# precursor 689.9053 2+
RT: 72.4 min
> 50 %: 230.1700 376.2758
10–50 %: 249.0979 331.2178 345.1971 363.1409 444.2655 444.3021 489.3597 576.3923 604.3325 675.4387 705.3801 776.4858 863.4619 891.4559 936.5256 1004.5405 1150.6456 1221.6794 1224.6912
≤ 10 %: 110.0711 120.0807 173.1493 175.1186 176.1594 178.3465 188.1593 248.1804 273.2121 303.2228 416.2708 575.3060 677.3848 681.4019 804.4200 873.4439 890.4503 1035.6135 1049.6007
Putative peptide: (tmt)-DVMDLSLK(tmt) (firm, 99%)
Modified residues: a TMT 6/10/11-plex tag on the N-terminus and a TMT 6/10/11-plex tag on K8 | Elemental formula: C55[13C]8H109N11[15N]2O18S | Precursor error: +1.2 ppm | Share of listed intensity explained: 40% | Backbone bonds with an ion: 6 of 7 | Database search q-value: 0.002 | Measured neutral mass: 1377.796 Da | Stretches of unproven order: D4-L5
Interpreted peaks:
| m/z | ion |
|---|---|
| 376.2758 | y1 |
| 489.3597 | y2 |
| 576.3923 | y3 |
| 345.1971 | b1 |
| 444.2655 | b2 |
| 575.3060 | b3 |
| 890.4503 | b6 |
| 416.2708 | a2 |
| 230.1700 | cleaved tag |

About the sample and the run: Organisms in this study: Homo sapiens and Mus musculus. Conditions of this sample: material: patient-derived xenograft tumor; clinical group: ER-positive breast cancer; fraction: 04. Peptides were generated by digestion with trypsin. Fragmentation: HCD; instrument: LTQ Orbitrap.